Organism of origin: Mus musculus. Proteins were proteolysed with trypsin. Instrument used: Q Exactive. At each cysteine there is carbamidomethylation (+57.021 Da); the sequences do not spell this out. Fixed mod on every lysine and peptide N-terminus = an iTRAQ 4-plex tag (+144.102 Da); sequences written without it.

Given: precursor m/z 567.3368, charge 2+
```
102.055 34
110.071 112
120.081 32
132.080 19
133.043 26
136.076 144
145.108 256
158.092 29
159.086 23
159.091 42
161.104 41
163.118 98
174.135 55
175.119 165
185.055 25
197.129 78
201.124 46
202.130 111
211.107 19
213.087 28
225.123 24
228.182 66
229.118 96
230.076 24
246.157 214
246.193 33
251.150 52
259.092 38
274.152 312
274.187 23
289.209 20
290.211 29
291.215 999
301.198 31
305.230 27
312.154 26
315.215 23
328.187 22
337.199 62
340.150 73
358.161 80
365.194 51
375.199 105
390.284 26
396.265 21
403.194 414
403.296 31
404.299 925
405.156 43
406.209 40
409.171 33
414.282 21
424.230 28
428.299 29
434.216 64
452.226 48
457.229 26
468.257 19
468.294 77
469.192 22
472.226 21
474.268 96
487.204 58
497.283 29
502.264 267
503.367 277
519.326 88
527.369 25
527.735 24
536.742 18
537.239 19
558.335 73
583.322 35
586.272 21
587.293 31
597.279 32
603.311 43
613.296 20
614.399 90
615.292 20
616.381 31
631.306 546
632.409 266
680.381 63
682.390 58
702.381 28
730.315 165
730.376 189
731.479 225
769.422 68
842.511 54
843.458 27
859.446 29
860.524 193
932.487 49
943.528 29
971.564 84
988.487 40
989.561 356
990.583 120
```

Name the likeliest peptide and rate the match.
EEVEVLK
Confidence: very high

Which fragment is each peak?
m/z 291.215: y1
m/z 404.299: y2
m/z 631.306: b4
m/z 403.194: b2
m/z 274.152: b1
m/z 503.367: y3
m/z 502.264: b3
m/z 632.409: y4
m/z 145.108: tag ion
m/z 731.479: y5
m/z 246.157: a1
m/z 860.524: y6
m/z 730.376: b5
m/z 375.199: a2
m/z 474.268: a3
m/z 229.118: internal EV
m/z 614.399: y4-H2O
m/z 358.161: internal EVE
m/z 340.150: internal EVE-H2O
m/z 558.335: precursor-H2O^2+
m/z 842.511: y6-H2O
m/z 201.124: internal EV-CO
m/z 603.311: a4
m/z 102.055: imm. E
m/z 702.381: a5
m/z 843.458: b6
m/z 457.229: internal EVEV
m/z 274.187: y1-NH3
m/z 328.187: internal VEV
m/z 613.296: b4-H2O
m/z 211.107: internal EV-H2O

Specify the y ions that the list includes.
y1, y2, y3, y4, y5 and y6.

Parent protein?
TSC22 domain family protein 1 (Tsc22d1, P62500), residues 1005 to 1011; it is shared, with other genes numbering 3.